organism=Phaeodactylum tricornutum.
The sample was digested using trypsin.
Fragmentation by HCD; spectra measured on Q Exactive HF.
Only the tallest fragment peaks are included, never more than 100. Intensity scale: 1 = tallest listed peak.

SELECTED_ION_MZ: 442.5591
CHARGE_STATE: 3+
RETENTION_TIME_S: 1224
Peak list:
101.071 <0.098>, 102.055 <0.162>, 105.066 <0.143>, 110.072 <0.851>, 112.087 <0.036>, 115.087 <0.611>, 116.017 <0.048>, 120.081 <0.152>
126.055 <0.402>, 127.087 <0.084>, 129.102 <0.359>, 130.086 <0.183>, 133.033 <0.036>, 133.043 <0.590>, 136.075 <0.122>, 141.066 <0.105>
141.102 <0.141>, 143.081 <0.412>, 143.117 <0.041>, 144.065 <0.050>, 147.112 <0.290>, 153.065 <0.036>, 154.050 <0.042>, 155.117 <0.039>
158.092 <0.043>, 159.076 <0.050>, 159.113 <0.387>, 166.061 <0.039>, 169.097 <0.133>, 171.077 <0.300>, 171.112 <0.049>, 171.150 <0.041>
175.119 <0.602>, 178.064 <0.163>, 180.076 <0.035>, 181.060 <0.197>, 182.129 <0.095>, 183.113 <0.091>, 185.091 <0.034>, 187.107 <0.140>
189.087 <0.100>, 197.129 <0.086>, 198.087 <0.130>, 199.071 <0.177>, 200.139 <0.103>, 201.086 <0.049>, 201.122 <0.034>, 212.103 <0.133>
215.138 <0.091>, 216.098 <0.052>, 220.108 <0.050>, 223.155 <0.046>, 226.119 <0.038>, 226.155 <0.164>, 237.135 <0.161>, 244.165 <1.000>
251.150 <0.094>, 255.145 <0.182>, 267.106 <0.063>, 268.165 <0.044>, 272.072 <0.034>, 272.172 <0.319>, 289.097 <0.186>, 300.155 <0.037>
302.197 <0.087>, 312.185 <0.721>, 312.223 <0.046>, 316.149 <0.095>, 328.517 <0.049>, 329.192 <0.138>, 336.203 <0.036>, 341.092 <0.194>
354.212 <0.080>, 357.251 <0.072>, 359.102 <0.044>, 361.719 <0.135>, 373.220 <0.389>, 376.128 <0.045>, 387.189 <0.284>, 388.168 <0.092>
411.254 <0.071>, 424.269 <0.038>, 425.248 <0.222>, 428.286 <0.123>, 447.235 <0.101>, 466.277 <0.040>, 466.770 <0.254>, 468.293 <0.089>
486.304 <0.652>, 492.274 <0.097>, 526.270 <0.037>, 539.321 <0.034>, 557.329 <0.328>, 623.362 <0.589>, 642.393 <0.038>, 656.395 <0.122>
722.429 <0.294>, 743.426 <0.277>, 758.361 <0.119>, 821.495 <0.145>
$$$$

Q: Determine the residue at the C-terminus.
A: R, that is, arginine.

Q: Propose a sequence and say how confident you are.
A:
1. ESC(+57.02)QVVHLTPR | 99%

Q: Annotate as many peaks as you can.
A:
ion	m/z
Q immonium	101.07
a1	102.06
H immonium	110.07
R-NH3 immonium	112.09
C(cam) immonium	133.04
y1-NH3	158.09
y1	175.12
a2	189.09
b2-H2O	199.07
y2-NH3	255.15
y2	272.17
y5^2+	312.19
int VVH	336.20
b3-H2O	359.10
y6^2+	361.72
y3	373.22
int SC(+57.02)Q	376.13
int C(+57.02)QV	388.17
y7^2+	411.25
y8-H2O^2+	466.28
y8-NH3^2+	466.77
y4-H2O	468.29
y4	486.30
y5	623.36
y6	722.43
y7	821.50
Probably mixed in: AASVEALPK/2 at m/z 443.26, with b2 143.08, y1 147.11, y2 244.17, y3 357.25, y4 428.29, y5 557.33, y6 656.40, y7 743.43